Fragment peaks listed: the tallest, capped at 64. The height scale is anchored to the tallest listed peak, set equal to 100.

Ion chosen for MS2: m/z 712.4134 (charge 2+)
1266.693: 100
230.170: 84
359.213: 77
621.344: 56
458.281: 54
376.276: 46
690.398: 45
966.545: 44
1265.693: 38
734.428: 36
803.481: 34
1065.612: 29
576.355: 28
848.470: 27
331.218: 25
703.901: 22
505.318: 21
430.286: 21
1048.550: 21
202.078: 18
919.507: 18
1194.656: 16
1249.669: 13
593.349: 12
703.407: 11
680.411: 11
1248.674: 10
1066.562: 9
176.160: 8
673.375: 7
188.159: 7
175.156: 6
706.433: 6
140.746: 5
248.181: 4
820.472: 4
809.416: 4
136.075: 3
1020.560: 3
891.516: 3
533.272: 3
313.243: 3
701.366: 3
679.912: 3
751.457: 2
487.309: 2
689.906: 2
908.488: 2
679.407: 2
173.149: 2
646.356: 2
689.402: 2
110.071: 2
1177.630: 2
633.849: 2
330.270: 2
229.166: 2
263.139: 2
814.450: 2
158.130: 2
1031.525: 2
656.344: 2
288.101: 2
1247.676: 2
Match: [+229.1629]-EVYLNAEK[+229.1629] (0.99)
Mods: a TMT 6/10/11-plex tag on the N-terminus and a TMT 6/10/11-plex tag on K8; Theoretical neutral mass: 1422.8124 Da; Intensity explained: 72%; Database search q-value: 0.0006; Neutral mass: 1422.812 Da; Order taken from the database: none
Peak labels:
376.276  y1
505.318  y2
576.355  y3
690.398  y4
803.481  y5
966.545  y6
1065.612  y7
359.213  b1
458.281  b2
621.344  b3
734.428  b4
848.470  b5
919.507  b6
1048.550  b7
487.309  y2-H2O
673.375  y4-NH3
1031.525  b7-NH3
331.218  a1
430.286  a2
593.349  a3
706.433  a4
820.472  a5
891.516  a6
1020.560  a7
703.407  precursor-H2O++
703.901  precursor-NH3++
263.139  internal VY
136.075  immonium Y
230.170  cleaved tag

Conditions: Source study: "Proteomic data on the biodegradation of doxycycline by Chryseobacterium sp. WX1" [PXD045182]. Organism of origin: Chryseobacterium sp. P567. The peptides result from digestion with trypsin. Precursors were fragmented using HCD; instrument: Orbitrap Exploris 480.